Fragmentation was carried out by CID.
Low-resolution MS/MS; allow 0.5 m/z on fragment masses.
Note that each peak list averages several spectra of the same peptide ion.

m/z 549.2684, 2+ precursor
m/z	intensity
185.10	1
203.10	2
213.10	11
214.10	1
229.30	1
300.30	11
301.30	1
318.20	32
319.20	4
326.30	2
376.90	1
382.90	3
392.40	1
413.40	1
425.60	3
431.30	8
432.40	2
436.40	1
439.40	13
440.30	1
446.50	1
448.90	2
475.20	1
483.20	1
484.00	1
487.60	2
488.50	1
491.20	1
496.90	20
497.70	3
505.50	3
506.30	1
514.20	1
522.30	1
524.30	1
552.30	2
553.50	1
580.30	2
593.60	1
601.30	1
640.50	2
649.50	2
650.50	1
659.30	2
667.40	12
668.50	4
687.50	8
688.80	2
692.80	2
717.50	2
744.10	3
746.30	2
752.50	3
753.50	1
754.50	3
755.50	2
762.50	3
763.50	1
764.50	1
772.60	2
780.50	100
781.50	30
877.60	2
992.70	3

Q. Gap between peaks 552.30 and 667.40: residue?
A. Peak-to-peak difference 115.10; matches aspartate (D), residue mass 115.03.

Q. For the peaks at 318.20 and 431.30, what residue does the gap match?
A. The interval measures 113.10 and matches leucine or isoleucine (L/I), residue mass 113.08.

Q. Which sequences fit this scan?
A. MGHLLDLPDS
Confidence: confident

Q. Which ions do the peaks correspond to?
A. y3-H2O 300.30 | y3 318.20 | b3 326.30 | y4 431.30 | y4 13C 432.40 | b4 or b8^2+ 439.40 | b9^2+ 496.90 | b5 552.30 | b6 667.40 | b6 13C 668.50 | a7 752.50 | y7-H2O 754.50 | b7-H2O 762.50 | b7-H2O 13C 763.50 | b7 780.50 | b7 13C 781.50 | b9 992.70

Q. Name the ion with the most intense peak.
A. The identity of the m/z 780.50 peak is b7: the first 7 residues (MGHLLDL), charge 1+.

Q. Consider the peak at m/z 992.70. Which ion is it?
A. The annotation at m/z 992.70 is b9, which stands for the first 9 residues (MGHLLDLPD), charge 1+.

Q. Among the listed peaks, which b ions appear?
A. b3, b5, b6, b7 and b9.

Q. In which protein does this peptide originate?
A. Probable GTP cyclohydrolase-2 (rib1, Q9P7M9), residues 317 to 326.